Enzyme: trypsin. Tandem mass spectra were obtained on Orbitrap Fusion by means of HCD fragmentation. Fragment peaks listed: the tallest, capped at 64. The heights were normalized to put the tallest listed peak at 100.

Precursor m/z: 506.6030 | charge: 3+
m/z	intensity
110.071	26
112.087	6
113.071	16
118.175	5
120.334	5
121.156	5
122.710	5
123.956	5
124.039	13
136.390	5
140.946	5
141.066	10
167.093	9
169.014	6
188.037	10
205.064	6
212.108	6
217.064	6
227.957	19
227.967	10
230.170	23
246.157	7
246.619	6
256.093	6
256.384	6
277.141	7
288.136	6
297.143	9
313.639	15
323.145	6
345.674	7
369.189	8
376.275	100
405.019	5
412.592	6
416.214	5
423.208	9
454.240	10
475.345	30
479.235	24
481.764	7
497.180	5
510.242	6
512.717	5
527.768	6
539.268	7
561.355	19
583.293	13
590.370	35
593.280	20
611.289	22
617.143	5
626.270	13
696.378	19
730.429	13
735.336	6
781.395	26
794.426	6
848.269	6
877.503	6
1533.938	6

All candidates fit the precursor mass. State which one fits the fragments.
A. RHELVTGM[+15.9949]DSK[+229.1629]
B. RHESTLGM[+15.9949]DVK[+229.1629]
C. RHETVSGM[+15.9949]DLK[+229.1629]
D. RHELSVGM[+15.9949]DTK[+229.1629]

Answer: B
Matched b and y fragment ions: 3 for A, 9 for B, 3 for C and 3 for D.

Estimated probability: 0.99
Ions assigned:
- 376.275: y1
- 475.345: y2
- 590.370: y3
- 794.426: y5
- 423.208: b3
- 212.108: b3 2+
- 510.242: b4
- 611.289: b5
- 781.395: b7
- 730.429: y5-CH4SO
- 277.141: b2-NH3
- 246.619: b4-H2O 2+
- 593.280: b5-H2O
- 297.143: b5-H2O 2+
- 583.293: a5
- 205.064: int(GM[+15.9949])
- 110.071: immonium H
- 112.087: immonium R-NH3
- 230.170: whole tag